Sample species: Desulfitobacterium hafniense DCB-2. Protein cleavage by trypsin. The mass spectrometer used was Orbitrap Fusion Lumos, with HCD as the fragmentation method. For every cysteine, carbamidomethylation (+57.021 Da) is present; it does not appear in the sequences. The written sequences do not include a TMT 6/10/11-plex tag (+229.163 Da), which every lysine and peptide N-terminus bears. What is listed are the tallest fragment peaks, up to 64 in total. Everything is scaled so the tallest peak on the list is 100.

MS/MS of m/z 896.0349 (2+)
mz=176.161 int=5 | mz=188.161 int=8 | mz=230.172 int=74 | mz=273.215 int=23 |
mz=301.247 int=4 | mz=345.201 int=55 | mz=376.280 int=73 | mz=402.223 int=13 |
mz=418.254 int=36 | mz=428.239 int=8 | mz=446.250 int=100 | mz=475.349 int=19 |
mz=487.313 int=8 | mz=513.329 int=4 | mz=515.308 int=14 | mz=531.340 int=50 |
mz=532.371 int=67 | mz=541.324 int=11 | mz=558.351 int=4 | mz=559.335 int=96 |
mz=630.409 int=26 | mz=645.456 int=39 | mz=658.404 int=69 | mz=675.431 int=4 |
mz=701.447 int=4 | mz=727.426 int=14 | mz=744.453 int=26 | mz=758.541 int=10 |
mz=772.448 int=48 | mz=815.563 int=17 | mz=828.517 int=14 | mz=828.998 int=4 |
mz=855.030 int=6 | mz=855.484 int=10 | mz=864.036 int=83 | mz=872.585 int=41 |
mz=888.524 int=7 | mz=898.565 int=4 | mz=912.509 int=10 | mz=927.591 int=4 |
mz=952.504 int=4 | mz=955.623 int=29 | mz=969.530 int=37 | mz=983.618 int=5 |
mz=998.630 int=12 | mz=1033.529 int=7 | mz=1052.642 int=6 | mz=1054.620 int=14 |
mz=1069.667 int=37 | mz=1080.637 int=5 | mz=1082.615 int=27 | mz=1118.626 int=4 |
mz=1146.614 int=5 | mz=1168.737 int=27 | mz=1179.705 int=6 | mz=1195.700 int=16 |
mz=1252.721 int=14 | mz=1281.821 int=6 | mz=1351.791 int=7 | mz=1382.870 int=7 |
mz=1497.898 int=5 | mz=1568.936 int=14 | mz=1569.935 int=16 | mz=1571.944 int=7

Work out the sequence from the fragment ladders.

Since the precursor at m/z 896.0349 has charge 2+, its neutral mass is 1790.055 Da.

y series, read from the C-terminus, starting from water plus a proton (19.018):
y1 376.280: +357.262 = K(+229.16)
y2 475.349: +99.069 = V
y3 532.371: +57.022 = G
y4 645.456: +113.085 = L/I
y5 758.541: +113.085 = L/I
y6 815.563: +57.022 = G
y7 872.585: +57.022 = G
Beyond the last y ion, up to the whole peptide (MH+): 918.48 = a stretch of undetermined residues

b series, read from the N-terminus, beginning at a proton (1.007):
b1 345.201: +344.194 = D with the terminal +229.16
b2 446.250: +101.049 = T
b3 559.335: +113.085 = L/I
b4 658.404: +99.069 = V
b5 772.448: +114.044 = N
b(n) 1033.529: +261.081 = a gap, perhaps C(+57.02) + T, or M(+15.99) + N
b(n) 1146.614: +113.085 = L/I

Across the two ladders, b 772.448 to the complement of y 872.585: 147.04 = M(+15.99)

The peptide comes out as DTIVNM[Oxidation]GGLLGVK, calculated mass 1790.038 Da. These steps cannot tell L from I.

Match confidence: confident, 99%
Assigned peaks: 230.172 is cleaved tag, 345.201 is b1+, 376.280 is y1+, 418.254 is a2+, 428.239 is b2-H2O+, 446.250 is b2+, 475.349 is y2+, 531.340 is a3+, 532.371 is y3+, 541.324 is b3-H2O+, 559.335 is b3+, 630.409 is a4+, 645.456 is y4+, 658.404 is b4+, 744.453 is a5+, 758.541 is y5+, 772.448 is b5+, 815.563 is y6+, 855.484 is b6-CH4SO+, 864.036 is parent-CH4SO++, 872.585 is y7+, 912.509 is b7-CH4SO+, 955.623 is y8-CH4SO+, 969.530 is b8-CH4SO+, 1033.529 is b8+, 1069.667 is y9-CH4SO+, 1082.615 is b9-CH4SO+, 1118.626 is a9+, 1146.614 is b9+, 1168.737 is y10-CH4SO+, 1195.700 is b10-CH4SO+, 1252.721 is b11-CH4SO+, 1281.821 is y11-CH4SO+, 1351.791 is b12-CH4SO+, 1382.870 is y12-CH4SO+